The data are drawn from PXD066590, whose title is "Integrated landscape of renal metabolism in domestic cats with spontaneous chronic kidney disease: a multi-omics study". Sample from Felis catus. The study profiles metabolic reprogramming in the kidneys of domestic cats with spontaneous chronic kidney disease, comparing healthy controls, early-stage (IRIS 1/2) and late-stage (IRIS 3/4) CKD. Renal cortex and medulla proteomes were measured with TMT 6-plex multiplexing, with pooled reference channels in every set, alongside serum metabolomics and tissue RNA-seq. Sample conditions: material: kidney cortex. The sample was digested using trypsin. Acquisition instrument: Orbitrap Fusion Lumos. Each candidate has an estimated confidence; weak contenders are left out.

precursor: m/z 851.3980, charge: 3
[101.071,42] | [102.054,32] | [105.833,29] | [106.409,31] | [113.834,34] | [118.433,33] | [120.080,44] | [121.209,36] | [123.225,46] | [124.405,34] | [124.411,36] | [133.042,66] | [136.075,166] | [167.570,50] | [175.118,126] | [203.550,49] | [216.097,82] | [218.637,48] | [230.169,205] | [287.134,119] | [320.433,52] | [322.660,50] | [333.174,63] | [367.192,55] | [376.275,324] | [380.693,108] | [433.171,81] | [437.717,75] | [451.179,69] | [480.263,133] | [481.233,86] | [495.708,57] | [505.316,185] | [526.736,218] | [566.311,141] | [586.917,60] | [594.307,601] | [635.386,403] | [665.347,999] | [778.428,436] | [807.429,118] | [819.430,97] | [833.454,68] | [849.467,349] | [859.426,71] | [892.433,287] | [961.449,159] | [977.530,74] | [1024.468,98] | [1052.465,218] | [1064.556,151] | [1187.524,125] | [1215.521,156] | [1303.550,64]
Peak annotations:
y1+ 376.275
y2+ 505.316
y3+ 665.347
y3++ 333.174
y4+ 778.428
y5+ 849.467
y6+ 977.530
y7+ 1064.556
b2+ 480.263
b3+ 594.307
b6+ 892.433
b7+ 1052.465
b8+ 1215.521
a3+ 566.311
a7+ 1024.468
a8+ 1187.524
int(SQ) 216.097
int(SQA) 287.134
Q immonium 101.071
E immonium 102.054
C(cam) immonium 133.042
Y immonium 136.075
whole tag 230.169
Proposed peptides:
#1 [+229.1629]-YSNPSNC[+57.0215]YSGESQAIC[+57.0215]EK[+229.1629] (very high, 99%)
Mods: a TMT 6/10/11-plex tag on the N-terminus, carbamidomethylation on C7, carbamidomethylation on C16 and a TMT 6/10/11-plex tag on K18
Chemical formula: C101[13C]8H168N26[15N]2O38S2
Calculated monoisotopic mass: 2551.1725 Da
Mass error: -0.1 ppm
Share of listed intensity explained: 67%
Backbone bonds with an ion: 12 of 17
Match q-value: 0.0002
Source protein: Alpha-2-macroglobulin (A2M, A0ABI7YCN6)
Location: 261-278
Protein's organism: Felis catus
Measured neutral mass: 2551.172 Da
Residues whose order the peaks leave open: Y1-S2, P4-N6, S9-E11